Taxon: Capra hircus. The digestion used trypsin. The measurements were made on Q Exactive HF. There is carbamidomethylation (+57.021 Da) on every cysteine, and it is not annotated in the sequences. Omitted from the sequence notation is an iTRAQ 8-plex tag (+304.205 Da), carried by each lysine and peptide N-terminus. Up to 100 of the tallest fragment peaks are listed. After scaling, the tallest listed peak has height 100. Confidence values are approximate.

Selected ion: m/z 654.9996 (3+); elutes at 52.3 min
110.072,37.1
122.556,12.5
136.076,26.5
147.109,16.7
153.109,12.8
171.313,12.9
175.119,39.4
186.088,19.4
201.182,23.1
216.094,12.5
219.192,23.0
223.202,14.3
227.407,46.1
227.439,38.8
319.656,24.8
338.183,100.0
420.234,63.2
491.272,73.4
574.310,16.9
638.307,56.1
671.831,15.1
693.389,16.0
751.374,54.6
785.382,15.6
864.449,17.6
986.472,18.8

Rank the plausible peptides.
- DAM[Oxidation]FSNLIGQLDYR (near certain)

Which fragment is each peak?
y_1	175.12
y_2	338.18
y_6	751.37
y_7	864.45
b_1	420.23
b_2	491.27
b_3	638.31
b_4	785.38
b_6	986.47
int. GQ	186.09
imm(Y)	136.08

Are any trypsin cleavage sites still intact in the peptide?
No, none.

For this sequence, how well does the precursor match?
m/z (calc) = 655.0014; error = -2.7 ppm.